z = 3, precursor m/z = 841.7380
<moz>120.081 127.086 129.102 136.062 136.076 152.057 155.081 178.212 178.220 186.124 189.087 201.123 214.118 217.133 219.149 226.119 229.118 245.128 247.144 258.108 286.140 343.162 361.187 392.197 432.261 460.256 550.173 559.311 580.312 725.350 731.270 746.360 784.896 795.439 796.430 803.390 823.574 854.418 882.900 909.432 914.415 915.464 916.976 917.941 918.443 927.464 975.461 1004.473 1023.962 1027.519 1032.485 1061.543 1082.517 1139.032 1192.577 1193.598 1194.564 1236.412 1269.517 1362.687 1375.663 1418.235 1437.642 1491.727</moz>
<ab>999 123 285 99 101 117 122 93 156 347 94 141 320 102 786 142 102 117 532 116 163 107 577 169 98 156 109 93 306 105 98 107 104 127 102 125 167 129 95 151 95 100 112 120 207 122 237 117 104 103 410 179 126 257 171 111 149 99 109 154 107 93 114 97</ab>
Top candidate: FVNVNDQTNEGIMHESKPFFAV - 99%
Formula: C113H167N29O35S
Calculated monoisotopic mass: 2522.1900 Da
Error: +0.9 ppm
Explained intensity: 58%
Backbone bonds with an ion: 12 of 21
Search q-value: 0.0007
Protein match: Carbamoyl-phosphate synthase [ammonia], mitochondrial (CPS1, P31327)
Residues: 353-374
Organism: Homo sapiens
Residues whose order the peaks leave open: F1-V2, Q7-T8, G11-I12, H14-E15, S16-K17, P18-V22
Annotation: 120.081 (imm F), 219.149 (a(2)), 361.187 (b(3)), 247.144 (b(2)), 186.124 (int VN-CO), 214.118 (int VN), 580.312 (y(5)), 1139.032 (y(20)++), 975.461 (y(17)++), 918.443 (y(16)++ M+1), 1061.543 (y(9)), 1192.577 (y(10)), 392.197 (int PFF), 460.256 (b(4)), 1362.687 (y(12)), 909.432 (y(16)-NH3++), 1194.564 (b(21)-H2O++), 795.439 (y(7)), 803.390 (y(14)++), 917.941 (y(16)++), 245.128 (int PF), 746.360 (y(13)++), 1023.962 (y(18)-NH3++), 217.133 (int PF-CO), 432.261 (a(4)), 1491.727 (y(13))

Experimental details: In terms of species, the sample is from Homo sapiens. Recorded for this sample: extract: HLA-I bound peptides (immunoprecipitation). Measurement was carried out with no protease digestion. Data were collected with HCD fragmentation on Orbitrap Fusion Lumos.